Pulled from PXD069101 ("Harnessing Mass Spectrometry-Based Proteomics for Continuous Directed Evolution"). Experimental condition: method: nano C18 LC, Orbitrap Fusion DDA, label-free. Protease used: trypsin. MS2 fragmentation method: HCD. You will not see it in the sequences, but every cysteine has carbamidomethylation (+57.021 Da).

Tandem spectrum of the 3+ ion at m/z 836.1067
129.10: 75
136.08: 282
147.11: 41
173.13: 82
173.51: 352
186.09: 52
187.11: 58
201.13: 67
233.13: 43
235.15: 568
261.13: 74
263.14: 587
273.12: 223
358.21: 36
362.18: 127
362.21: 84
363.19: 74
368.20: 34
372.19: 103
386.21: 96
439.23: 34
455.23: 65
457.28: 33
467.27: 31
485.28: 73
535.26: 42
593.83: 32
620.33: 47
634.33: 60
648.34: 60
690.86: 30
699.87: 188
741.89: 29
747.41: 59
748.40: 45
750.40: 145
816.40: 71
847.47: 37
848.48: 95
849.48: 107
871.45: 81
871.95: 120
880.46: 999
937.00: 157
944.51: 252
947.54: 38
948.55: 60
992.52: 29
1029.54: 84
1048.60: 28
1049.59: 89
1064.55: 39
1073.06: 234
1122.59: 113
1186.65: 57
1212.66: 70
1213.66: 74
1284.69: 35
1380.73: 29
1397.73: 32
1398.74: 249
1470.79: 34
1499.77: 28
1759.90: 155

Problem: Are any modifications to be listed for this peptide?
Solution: No modifications to list.

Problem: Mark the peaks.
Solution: 147.11 y1 | 363.19 y3 | 620.33 y6 | 748.40 y7 | 944.51 y9 | 1186.65 y11 | 593.83 y11++ | 1398.74 y13 | 699.87 y13++ | 750.40 y14++ | 1759.90 y16 | 880.46 y16++ | 937.00 y17++ | 1029.54 y19++ | 1073.06 y20++ | 1122.59 y21++ | 263.14 b2 | 362.21 b3 | 634.33 b6 | 747.41 b7 | 129.10 y1-H2O | 1380.73 y13-H2O | 690.86 y13-H2O++ | 871.95 y16-NH3++ | 992.52 y18-NH3++ | 871.45 b16-NH3++ | 235.15 a2 | 173.13 int. SI-CO | 186.09 int. GQ | 187.11 int. VS | 201.13 int. SI | 233.13 int. PY-CO | 261.13 int. PY | 273.12 int. SGQ | 362.18 int. PYT | 372.19 int. VSGQ | 386.21 int. SGQI | 455.23 int. PDNK | 136.08 immonium Y

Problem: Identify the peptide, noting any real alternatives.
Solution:
1. VYVSGQIPYTPDNKPVQGSISEK | very strong, 99%

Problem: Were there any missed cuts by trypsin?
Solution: Count: 0.